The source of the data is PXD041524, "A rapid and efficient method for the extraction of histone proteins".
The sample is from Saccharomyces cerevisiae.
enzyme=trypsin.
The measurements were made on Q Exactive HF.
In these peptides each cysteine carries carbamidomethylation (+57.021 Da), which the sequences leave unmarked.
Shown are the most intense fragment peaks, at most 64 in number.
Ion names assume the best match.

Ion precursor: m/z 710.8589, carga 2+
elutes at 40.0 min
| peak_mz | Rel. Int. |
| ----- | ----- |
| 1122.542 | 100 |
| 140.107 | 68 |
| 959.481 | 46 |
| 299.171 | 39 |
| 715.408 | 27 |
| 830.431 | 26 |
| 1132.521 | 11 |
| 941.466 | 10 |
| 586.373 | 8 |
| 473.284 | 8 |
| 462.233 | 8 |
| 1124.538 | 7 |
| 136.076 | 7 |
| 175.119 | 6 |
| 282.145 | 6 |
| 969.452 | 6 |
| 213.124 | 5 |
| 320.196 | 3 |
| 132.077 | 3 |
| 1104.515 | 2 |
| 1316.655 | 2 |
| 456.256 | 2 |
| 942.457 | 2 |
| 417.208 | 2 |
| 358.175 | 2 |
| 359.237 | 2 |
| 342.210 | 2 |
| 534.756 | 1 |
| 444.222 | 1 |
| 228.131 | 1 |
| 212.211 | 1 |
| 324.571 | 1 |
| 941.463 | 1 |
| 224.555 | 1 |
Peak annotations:
mz,ion
1122.542,y(8)
959.481,y(7)
299.171,b(2)
715.408,y(5)
830.431,y(6)
941.466,y(7)-H2O
586.373,y(4)
473.284,y(3)
462.233,b(3)
136.076,Imm-Y
175.119,y(1)
282.145,b(2)-NH3
456.256,y(3)-NH3
942.457,y(7)-NH3
359.237,y(2)
342.210,y(2)-NH3
444.222,b(3)-H2O
Top hit: NK[+56.0262]YEDEINK[+56.0262]R
Match confidence: fairly confident
Modifications: propionylation on K2 and propionylation on K9 | Elemental formula: C61H97N17O22 | Calculated mass: 1419.6994 Da | Mass error: +2.7 ppm | Explained intensity: 72% | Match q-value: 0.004 | Measured neutral mass: 1419.703 Da | Order not fixed by the main ion series: N1-K2